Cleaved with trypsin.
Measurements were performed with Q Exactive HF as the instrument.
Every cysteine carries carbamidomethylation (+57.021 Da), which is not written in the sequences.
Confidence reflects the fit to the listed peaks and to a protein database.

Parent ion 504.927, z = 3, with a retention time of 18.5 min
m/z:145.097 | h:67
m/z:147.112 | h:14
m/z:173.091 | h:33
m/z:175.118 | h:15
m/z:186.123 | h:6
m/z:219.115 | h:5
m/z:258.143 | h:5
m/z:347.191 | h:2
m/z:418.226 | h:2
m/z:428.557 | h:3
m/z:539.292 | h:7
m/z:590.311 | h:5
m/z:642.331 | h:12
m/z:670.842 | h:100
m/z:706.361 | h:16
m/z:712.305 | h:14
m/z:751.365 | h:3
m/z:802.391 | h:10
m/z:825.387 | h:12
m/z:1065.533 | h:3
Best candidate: TAGPLRDPDTAAAEK
Conf.: 99%
Other candidates: -
Formula: C63H105N19O24
Measured neutral mass: 1511.759 Da
Ions assigned:
m/z:145.097 | h:67 | assignment:a2
m/z:147.112 | h:14 | assignment:y1
m/z:173.091 | h:33 | assignment:b2
m/z:175.118 | h:15 | assignment:?
m/z:186.123 | h:6 | assignment:?
m/z:219.115 | h:5 | assignment:?
m/z:258.143 | h:5 | assignment:y2-H2O
m/z:347.191 | h:2 | assignment:y3
m/z:418.226 | h:2 | assignment:y4
m/z:428.557 | h:3 | assignment:y12+++
m/z:539.292 | h:7 | assignment:?
m/z:590.311 | h:5 | assignment:y6
m/z:642.331 | h:12 | assignment:y12++
m/z:670.842 | h:100 | assignment:y13++
m/z:706.361 | h:16 | assignment:y14++
m/z:712.305 | h:14 | assignment:?
m/z:751.365 | h:3 | assignment:?
m/z:802.391 | h:10 | assignment:y8
m/z:825.387 | h:12 | assignment:?
m/z:1065.533 | h:3 | assignment:?